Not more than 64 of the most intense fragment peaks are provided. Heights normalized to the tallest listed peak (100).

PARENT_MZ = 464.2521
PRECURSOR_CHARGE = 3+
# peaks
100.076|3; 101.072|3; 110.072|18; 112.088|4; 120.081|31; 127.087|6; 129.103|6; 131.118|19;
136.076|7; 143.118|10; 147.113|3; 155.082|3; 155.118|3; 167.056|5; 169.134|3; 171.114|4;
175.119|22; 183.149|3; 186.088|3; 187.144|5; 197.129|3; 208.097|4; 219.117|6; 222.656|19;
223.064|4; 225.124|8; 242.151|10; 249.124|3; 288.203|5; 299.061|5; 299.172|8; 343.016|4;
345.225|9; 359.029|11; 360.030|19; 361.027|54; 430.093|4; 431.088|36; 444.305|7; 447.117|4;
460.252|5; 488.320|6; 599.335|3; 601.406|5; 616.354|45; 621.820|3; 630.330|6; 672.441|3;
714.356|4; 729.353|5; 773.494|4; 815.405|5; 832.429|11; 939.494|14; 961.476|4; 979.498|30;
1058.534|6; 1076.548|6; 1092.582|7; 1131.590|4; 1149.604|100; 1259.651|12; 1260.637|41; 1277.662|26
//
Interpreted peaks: 175.119 y1 +R; 444.305 y3 +LR; 222.656 y3²⁺; 616.354 y5 +GD; 979.498 y8 +FTD; 1092.582 y9 +I; 1149.604 y10 +G; 1277.662 y11 +Q; 242.151 b2 +IQ; 299.172 b3 +G; 832.429 b8; 714.356 y6-NH3; 1131.590 y10-H2O; 1259.651 y11-H2O; 1260.637 y11-NH3; 630.330 y11-H2O²⁺; 225.124 b2-NH3; 143.118 int. GI-CO; 171.114 int. GI; 186.088 int. QG; 249.124 int. FT; 101.072 immonium Q; 112.088 immonium R-NH3; 120.081 immonium F
Peptide: IQGIFTDGDLRR [0.99]
Error: -1.4 ppm
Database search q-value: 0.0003
Measured neutral mass: 1389.734 Da

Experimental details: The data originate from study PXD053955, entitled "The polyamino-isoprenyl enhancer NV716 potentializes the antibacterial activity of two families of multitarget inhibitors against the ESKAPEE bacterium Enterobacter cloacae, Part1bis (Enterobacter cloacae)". The biological source of the sample is Enterobacter cloacae. Conditions of this sample: strain: ATCC 23355; material: cell lysate; extract: streptavidin enrichment of click-labelled proteins. The digest was prepared with trypsin. Acquisition was done on Q Exactive Plus. Fragments with a clear isotope pattern were recalculated as singly charged ions.